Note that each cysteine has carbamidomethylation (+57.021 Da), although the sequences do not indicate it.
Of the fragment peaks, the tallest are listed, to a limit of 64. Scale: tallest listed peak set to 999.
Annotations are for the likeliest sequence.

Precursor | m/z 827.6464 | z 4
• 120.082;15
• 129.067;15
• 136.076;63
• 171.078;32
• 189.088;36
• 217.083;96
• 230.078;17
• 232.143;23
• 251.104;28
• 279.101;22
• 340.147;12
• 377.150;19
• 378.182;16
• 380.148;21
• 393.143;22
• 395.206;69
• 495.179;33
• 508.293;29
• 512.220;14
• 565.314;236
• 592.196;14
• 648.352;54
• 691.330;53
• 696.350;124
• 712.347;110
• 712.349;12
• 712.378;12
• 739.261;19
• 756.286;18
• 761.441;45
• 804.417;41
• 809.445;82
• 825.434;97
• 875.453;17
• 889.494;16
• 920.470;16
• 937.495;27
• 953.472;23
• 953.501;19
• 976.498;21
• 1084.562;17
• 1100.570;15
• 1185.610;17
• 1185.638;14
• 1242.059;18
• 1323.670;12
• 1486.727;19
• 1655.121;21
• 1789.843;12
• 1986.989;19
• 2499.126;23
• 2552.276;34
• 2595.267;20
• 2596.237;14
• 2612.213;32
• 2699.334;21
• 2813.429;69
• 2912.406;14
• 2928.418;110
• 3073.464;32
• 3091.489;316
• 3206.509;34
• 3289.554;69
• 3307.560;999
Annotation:
120.082	imm(F)
136.076	imm(Y)
189.088	a2
217.083	b2
230.078	internal DN
232.143	y2
251.104	internal DY-CO
279.101	internal DY
377.150	internal DNF
378.182	y3-NH3
380.148	b3
393.143	internal YDN
395.206	y3
495.179	b4
508.293	y4
565.314	y5
592.196	b5-NH3
696.350	y6
739.261	b6-NH3
756.286	b6
809.445	y7
920.470	y8-NH3
937.495	y8
1084.562	y9
1185.610	y10
1486.727	y13
2499.126	b21
2552.276	y22
2612.213	b22
2699.334	y23
2813.429	y24
2928.418	y25
3073.464	y26-H2O
3091.489	y26
3206.509	y27
3307.560	precursor
Potential peptides:
#1 TDYDNFLM[Oxidation]AHLINEKDGETFQLMGLYGR [secure, 98%]
Modified residues: oxidation on M8 | Chemical formula: C146H219N37O47S2 | Calculated monoisotopic mass: 3306.5325 Da | Bonds covered: 16 of 27 | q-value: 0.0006 | Observed mass: 3306.556 Da

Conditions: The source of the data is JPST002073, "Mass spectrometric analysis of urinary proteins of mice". Sample organism: Mus musculus. Digestion enzyme: trypsin. The experiment used TripleTOF 5600 as its mass spectrometer.